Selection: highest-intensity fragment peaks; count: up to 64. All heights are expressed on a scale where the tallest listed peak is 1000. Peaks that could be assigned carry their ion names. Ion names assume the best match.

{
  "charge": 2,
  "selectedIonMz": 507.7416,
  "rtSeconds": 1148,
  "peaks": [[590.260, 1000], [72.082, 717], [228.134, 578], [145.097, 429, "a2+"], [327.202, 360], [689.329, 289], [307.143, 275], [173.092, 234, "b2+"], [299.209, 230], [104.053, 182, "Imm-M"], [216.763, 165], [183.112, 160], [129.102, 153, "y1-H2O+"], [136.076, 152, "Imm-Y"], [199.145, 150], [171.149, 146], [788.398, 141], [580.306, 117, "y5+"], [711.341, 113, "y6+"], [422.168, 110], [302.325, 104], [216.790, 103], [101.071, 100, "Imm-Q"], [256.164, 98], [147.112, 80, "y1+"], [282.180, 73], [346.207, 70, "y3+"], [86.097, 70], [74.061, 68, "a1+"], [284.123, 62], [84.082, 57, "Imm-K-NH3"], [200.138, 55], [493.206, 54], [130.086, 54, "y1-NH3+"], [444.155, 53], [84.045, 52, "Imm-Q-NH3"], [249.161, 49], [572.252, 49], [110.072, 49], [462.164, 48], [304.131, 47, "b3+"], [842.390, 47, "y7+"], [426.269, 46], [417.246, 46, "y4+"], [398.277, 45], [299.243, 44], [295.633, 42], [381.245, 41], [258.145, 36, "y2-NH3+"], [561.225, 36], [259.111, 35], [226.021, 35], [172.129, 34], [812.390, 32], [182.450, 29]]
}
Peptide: TAMMYAAQK (firm)
Modifications: none
Formula: C43H71N11O13S2
Calculated mass: 1013.4674 Da
Mass error: +1.2 ppm
Bonds covered: 6 of 8
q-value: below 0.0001
Protein: Protein 21.1 (QR46_3040, A0A132NS83)
Position in protein: 603-611
Precursor neutral mass: 1013.469 Da
Order not fixed by the main ion series: T1-A2, A7-Q8
Likely co-fragmented peptide: AGVVVPADC[+57.0215]K (2+, m/z 508.27): b3+ 228.13, y2+ 307.14, b4+ 327.20, y3+ 422.17, b5+ 426.27, y4+ 493.21, y5+ 590.26, y6+ 689.33, y7+ 788.40

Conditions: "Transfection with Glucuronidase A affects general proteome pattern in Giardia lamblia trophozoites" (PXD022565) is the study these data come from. Sample from Giardia duodenalis assemblage B. Sample details: strain: WBC6; material: trophozoites; genotype: wild type (untransfected); medium: modified TYI-S-33. Enzyme: trypsin. The measurements used Q Exactive HF as the mass spectrometer and HCD for fragmentation.